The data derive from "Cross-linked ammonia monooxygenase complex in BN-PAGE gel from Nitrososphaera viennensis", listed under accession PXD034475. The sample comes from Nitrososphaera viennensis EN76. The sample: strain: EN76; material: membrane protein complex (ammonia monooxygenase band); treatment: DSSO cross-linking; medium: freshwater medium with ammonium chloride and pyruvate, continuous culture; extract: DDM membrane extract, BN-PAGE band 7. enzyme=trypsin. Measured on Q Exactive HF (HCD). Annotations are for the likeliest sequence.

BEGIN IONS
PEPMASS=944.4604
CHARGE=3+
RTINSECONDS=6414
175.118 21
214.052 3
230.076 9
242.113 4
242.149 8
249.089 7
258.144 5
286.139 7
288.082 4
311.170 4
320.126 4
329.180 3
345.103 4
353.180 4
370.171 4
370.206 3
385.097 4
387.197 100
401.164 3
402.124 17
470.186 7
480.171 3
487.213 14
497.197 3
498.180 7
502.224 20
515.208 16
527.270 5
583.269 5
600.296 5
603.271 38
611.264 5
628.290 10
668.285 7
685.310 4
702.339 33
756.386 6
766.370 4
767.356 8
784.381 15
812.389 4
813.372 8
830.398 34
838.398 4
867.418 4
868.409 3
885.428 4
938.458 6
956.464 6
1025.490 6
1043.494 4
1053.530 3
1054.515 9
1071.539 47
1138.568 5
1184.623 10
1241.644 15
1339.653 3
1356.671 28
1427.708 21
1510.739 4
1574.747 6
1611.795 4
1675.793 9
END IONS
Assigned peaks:
  175.118 y1
  387.197 y3
  502.224 y4
  603.271 y5
  702.339 y6
  830.398 y7
  1071.539 y9
  1184.623 y10
  1241.644 y11
  1356.671 y12
  1427.708 y13
  1574.747 y14
  1675.793 y15
  838.398 y15++
  938.458 y17++
  230.076 b2
  345.103 b3
  402.124 b4
  515.208 b5
  628.290 b6
  685.310 b7
  784.381 b8
  885.428 b9
  956.464 b10
  1043.494 b11
  370.171 y3-NH3
  812.389 y7-H2O
  813.372 y7-NH3
  1053.530 y9-H2O
  1054.515 y9-NH3
  527.270 y9-H2O++
  1339.653 y12-NH3
  1510.739 y14-CH4SO
  1611.795 y15-CH4SO
  385.097 b4-NH3
  497.197 b5-H2O
  498.180 b5-NH3
  611.264 b6-NH3
  668.285 b7-NH3
  766.370 b8-H2O
  767.356 b8-NH3
  867.418 b9-H2O
  868.409 b9-NH3
  1025.490 b11-H2O
  1138.568 b12-H2O
  487.213 a5
  600.296 a6
  756.386 a8
  242.149 internal IQ
  249.089 internal TM[Oxidation]
  258.144 internal GVT
  286.139 internal DGL
  288.082 internal DDG
  311.170 internal QVT-H2O
  320.126 internal TM[Oxidation]A
  329.180 internal QVT
  370.206 internal QLQ
  401.164 internal DDGL
Suggested sequence: NDDGLLGVTASITM[Oxidation]AN[Deamidated]GIQLQVTDPDR
Posterior probability: 99%
Modifications: oxidation on M14 and deamidation on N16 | Molecular formula: C117H195N33O46S | Precursor mass error: -2.2 ppm | Share of listed intensity explained: 96% | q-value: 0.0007 | Protein: Uncharacterized protein (NVIE_016740, A0A060HS03) | Residues: 328-354 | Species: Nitrososphaera viennensis | Observed mass: 2830.359 Da | Order not shown by the fragments: N1-D2, Q19-L20, P25-D26